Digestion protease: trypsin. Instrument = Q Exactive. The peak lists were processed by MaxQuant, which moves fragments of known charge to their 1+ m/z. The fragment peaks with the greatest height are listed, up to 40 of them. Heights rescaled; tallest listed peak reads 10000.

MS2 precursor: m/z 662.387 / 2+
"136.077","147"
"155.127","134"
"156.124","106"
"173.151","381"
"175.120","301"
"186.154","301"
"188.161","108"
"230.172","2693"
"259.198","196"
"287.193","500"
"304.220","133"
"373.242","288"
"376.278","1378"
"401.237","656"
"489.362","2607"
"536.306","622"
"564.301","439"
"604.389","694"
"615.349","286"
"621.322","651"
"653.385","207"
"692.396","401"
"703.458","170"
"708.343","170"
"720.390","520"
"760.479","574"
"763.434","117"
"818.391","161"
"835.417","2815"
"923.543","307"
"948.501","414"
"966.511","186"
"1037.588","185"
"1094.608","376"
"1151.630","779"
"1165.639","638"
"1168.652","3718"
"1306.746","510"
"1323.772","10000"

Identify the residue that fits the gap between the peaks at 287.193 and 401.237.
Observed 114.044, residue mass 114.043, matched to asparagine (N).

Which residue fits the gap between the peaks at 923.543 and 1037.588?
The step is 114.045; asparagine (N) has residue mass 114.043 and matches it.

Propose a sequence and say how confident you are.
(+229.16)-GNYGVDIK(+229.16)
Estimated probability: 99%

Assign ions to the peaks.
  1323.772 prec
  835.417 b6
  230.172 cleaved tag
  489.362 y2
  376.278 y1
  604.389 y3
  401.237 b2
  621.322 b4
  536.306 a3
  760.479 y5
  720.390 b5
  287.193 b1
  564.301 b3
  948.501 b7
  692.396 a5
  923.543 y6
  373.242 a2
  653.385 prec-H2O 2+
  259.198 a1
  1037.588 y7
  703.458 y4
  818.391 b6-NH3
  136.077 imm. Y

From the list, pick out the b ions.
b1, b2, b3, b4, b5, b6 and b7.

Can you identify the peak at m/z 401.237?
m/z 401.237: b2, the first 2 residues (GN), charge 1+.

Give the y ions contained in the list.
y1, y2, y3, y4, y5, y6 and y7.